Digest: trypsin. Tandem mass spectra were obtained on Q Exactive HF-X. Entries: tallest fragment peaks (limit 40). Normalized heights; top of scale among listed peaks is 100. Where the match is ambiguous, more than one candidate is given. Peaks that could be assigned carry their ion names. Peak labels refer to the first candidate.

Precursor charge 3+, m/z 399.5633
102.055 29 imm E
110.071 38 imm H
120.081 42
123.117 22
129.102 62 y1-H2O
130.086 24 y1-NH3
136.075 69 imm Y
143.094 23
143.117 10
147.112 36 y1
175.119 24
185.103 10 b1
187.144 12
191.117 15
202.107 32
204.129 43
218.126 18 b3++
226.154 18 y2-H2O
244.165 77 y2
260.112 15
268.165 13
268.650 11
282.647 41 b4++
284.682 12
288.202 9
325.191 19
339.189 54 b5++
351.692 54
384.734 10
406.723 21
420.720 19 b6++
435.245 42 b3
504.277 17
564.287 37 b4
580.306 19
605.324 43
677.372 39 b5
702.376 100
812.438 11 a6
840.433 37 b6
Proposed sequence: (fo)-RIHELYLPK (85%) or none of these (15%)
Molecular formula: C56H89N15O14
Theoretical neutral mass: 1195.6713 Da
Error: -2.7 ppm
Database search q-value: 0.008
Order not shown by the fragments: I2-H3